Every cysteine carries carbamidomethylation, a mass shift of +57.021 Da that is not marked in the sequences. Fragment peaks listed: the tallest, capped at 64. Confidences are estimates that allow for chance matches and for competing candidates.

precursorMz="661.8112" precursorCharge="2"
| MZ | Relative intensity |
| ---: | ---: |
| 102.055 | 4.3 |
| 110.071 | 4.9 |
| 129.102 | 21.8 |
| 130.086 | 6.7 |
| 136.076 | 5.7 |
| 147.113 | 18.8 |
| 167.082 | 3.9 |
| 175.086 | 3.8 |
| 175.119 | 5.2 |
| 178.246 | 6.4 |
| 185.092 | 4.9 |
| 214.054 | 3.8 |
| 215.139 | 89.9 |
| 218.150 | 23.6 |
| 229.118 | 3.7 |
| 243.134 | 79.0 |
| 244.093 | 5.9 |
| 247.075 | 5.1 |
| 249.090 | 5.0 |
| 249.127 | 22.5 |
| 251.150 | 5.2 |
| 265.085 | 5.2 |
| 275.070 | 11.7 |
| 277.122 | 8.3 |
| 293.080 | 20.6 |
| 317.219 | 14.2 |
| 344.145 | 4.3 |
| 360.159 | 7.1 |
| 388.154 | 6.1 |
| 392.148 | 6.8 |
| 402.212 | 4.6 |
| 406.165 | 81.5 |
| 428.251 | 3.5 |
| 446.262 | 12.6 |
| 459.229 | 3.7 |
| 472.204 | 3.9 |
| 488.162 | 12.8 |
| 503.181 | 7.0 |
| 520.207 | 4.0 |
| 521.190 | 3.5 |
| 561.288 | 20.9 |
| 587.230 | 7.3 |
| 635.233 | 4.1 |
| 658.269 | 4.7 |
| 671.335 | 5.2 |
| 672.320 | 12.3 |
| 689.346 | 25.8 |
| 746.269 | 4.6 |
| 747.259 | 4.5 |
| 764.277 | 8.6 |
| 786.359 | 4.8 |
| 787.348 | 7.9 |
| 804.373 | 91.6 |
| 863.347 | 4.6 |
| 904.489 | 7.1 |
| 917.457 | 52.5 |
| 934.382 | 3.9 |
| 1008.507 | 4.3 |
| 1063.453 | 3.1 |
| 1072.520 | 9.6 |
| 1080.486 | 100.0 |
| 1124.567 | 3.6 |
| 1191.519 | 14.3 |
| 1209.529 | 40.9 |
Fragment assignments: 147.11 y1 | 218.15 y2 | 317.22 y3 | 446.26 y4 | 561.29 y5 | 689.35 y6 | 804.37 y7 | 917.46 y8 | 459.23 y8^2 | 1080.49 y9 | 1209.53 y10 | 243.13 b2 | 406.17 b3 | 129.10 y1-H2O | 130.09 y1-NH3 | 428.25 y4-H2O | 671.34 y6-H2O | 672.32 y6-NH3 | 786.36 y7-H2O | 787.35 y7-NH3 | 1063.45 y9-NH3 | 1191.52 y10-H2O | 388.15 b3-H2O | 215.14 a2 | 229.12 internal ID | 244.09 internal DQ | 249.13 internal M[+31.9898]I-CO | 265.09 internal EM[+31.9898]-CO | 275.07 internal EM[+31.9898]-H2O | 277.12 internal M[+31.9898]I | 293.08 internal EM[+31.9898] | 344.15 internal DEV | 392.15 internal M[+31.9898]ID | 472.20 internal IDQD | 488.16 internal DQDE | 520.21 internal M[+31.9898]IDQ | 521.19 internal EM[+31.9898]ID | 102.06 imm(E)
Candidate peptides: {"IEM[+31.9898]IDQDEVAK": "90%"}
Elemental formula: C54H91N13O23S; Calculated mass: 1321.6071 Da; Mass error: +0.5 ppm; Share of listed intensity explained: 86%; Bond coverage: 10 of 10

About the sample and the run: The sample analysed here came from Prevotella intermedia ATCC 25611 = DSM 20706. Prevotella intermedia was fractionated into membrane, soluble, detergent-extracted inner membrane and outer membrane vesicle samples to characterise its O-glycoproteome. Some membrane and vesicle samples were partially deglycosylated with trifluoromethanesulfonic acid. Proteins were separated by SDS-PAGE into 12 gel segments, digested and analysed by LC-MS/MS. Experimental condition: strain: ATCC 25611. Cleavage enzyme: trypsin. The fragmentation method was HCD, and the measurements were made on Orbitrap Fusion Lumos.